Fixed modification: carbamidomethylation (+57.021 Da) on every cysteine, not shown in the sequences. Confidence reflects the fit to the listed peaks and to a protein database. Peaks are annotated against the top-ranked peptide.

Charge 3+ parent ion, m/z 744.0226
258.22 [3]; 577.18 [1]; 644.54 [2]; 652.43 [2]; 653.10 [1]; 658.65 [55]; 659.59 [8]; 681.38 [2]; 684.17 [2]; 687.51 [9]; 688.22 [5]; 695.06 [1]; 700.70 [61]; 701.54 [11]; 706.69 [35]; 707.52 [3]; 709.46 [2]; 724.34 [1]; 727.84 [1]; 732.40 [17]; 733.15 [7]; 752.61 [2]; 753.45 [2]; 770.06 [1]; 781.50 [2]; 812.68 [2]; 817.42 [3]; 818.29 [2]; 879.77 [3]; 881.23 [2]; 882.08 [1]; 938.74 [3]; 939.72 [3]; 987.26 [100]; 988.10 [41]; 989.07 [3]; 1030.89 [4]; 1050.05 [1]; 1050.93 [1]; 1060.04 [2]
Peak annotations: 258.22 is b3 | 658.65 is y17³⁺ | 687.51 is y18³⁺ | 700.70 is b13-H2O²⁺ or y19-H2O³⁺ | 706.69 is y19³⁺ | 752.61 is y13²⁺ | 938.74 is y16²⁺ | 987.26 is y17²⁺ | 1030.89 is y18²⁺
Call: (+42.01)-AGSPDQEGFFNLLTHVQGDR
Est. probability: 0.90
Calculated monoisotopic mass: 2229.0451 Da
Precursor mass error: +0.4 ppm
Explained intensity: 67%
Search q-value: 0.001
Protein: Purkinje cell protein 2 (Pcp2, P12660)
Organism: Mus musculus
Order not shown by the fragments: D5-E7, G8-R20

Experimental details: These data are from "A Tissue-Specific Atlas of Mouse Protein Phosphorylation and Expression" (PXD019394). Source organism: Mus musculus. Conditions of this sample: run type: fraction series; material: brain; extract: whole proteome, in-gel tryptic digest; fraction: 12. Proteolytic enzyme: trypsin. Acquisition: CID on LTQ Orbitrap. Fragment masses are of low resolution, good to about 0.5 m/z.